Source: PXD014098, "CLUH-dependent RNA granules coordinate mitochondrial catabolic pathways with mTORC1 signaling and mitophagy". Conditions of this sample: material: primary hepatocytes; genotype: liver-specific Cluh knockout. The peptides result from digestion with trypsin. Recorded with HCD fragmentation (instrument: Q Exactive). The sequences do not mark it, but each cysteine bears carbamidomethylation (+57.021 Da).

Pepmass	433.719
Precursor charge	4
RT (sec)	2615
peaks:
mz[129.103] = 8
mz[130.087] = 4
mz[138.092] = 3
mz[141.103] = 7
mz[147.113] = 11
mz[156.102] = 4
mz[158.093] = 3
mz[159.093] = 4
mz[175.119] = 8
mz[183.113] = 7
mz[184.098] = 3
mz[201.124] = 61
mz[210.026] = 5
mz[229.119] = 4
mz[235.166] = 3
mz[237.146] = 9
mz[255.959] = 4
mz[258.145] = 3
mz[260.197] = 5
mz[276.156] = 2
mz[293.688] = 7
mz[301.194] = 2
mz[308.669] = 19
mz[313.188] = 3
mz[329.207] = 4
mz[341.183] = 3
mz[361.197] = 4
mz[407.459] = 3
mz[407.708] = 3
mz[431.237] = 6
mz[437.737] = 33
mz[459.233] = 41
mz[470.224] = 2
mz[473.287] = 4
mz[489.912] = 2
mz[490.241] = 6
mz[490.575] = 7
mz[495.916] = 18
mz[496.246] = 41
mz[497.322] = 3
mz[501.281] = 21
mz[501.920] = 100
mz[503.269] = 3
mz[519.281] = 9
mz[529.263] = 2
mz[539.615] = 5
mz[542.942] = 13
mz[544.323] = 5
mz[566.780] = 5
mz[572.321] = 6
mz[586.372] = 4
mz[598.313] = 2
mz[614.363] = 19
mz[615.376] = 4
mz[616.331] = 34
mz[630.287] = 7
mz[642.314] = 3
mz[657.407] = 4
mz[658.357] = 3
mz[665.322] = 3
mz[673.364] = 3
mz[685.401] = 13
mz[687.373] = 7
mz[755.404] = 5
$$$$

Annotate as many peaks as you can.
y1: 175.119
y2: 361.197
y4: 503.269
y7^2: 437.737
y9^2: 566.780
y11^3: 459.233
y12^3: 501.920
y13^3: 539.615
b2: 229.119
y1-17: 158.093
a2: 201.124
imm. W: 159.093

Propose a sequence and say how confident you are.
DLQSREETRNAAWR
ID confidence: 0.98

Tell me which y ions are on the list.
y1, y2, y4, y7, y9, y11, y12 and y13.

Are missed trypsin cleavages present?
2, located after R5 and R9.

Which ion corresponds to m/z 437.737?
The annotation at m/z 437.737 is y7^2, which stands for the last 7 residues (TRNAAWR), charge 2+.